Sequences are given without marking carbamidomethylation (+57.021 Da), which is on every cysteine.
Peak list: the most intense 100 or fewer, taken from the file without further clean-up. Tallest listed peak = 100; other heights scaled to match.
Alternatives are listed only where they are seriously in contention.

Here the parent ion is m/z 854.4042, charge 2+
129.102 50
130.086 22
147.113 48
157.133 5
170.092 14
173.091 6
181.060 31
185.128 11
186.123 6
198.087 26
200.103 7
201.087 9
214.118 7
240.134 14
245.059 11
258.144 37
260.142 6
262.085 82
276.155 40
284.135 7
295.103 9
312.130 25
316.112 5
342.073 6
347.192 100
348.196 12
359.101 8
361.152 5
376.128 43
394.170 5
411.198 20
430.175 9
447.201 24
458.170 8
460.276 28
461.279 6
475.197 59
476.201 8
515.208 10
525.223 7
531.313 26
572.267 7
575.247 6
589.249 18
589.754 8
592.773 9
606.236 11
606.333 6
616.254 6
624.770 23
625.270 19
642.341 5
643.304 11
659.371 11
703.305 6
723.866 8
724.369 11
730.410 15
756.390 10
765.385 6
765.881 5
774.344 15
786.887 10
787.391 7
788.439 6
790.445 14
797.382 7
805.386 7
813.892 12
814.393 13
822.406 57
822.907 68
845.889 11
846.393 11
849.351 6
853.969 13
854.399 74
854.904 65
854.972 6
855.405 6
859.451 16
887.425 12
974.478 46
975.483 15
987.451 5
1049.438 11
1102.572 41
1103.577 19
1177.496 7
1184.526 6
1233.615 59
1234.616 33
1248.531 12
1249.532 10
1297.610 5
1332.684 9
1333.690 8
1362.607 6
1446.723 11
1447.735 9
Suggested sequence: NM(+15.99)NVMKDEAQAIAEK (confidence 0.99)
Molecular formula: C69H118N20O26S2; Theoretical neutral mass: 1706.7968 Da; Precursor mass error: -1.7 ppm; Matched intensity: 84%; Bonds covered: 14 of 14; Protein's organism: Coprothermobacter proteolyticus; Observed mass: 1706.794 Da; Order not fixed by the main ion series: none
Labelled peaks: y1-H2O at 129.102, y1-NH3 at 130.086, y1 at 147.113, internal AI-CO at 157.133, internal EA-CO at 173.091, internal AI at 185.128, internal NV-CO at 186.123, b2-CH4SO at 198.087, internal AQ at 200.103, internal EA at 201.087, internal NV at 214.118, b2-NH3 at 245.059, y2-H2O at 258.144, internal MK at 260.142, b2 at 262.085, y2 at 276.155, b3-CH4SO at 312.130, internal DEA at 316.112, y3 at 347.192, y3 13C at 348.196, b3-NH3 at 359.101, internal M(+15.99)NV at 361.152, b3 at 376.128, b4-CH4SO at 411.198, a4 at 447.201, b4-NH3 at 458.170, y4 at 460.276, y4 13C at 461.279, b4 at 475.197, b4 13C at 476.201, b9²⁺ at 525.223, y5 at 531.313, b10²⁺ at 589.249, b10²⁺ 13C at 589.754, b5 at 606.236, b11-NH3²⁺ at 616.254, b11²⁺ at 624.770, b11²⁺ 13C at 625.270, y6-NH3 at 642.341, y6 at 659.371, y13²⁺ at 723.866, y13²⁺ 13C at 724.369, y7 at 730.410, y14-CH4SO²⁺ at 765.385, y14-CH4SO²⁺ 13C at 765.881, y14²⁺ at 797.382, precursor-CH4SO²⁺ at 822.406, precursor-CH4SO²⁺ 13C at 822.907, precursor-NH3²⁺ at 845.889, precursor-NH3²⁺ 13C at 846.393, b7 at 849.351, precursor²⁺ at 854.399, precursor²⁺ 13C at 854.904, precursor²⁺ 13C2 at 855.405, y8 at 859.451, y9 at 974.478, y9 13C at 975.483, b9 at 1049.438, y10 at 1102.572, y10 13C at 1103.577, b10 at 1177.496, y11 at 1233.615, y11 13C at 1234.616, b11 at 1248.531, b11 13C at 1249.532, b12-CH4SO at 1297.610, y12 at 1332.684, y12 13C at 1333.690, y13 at 1446.723, y13 13C at 1447.735

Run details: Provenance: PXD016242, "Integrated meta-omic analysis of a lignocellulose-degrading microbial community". The sample was digested using trypsin. Fragment spectra were generated by HCD and measured on Q Exactive.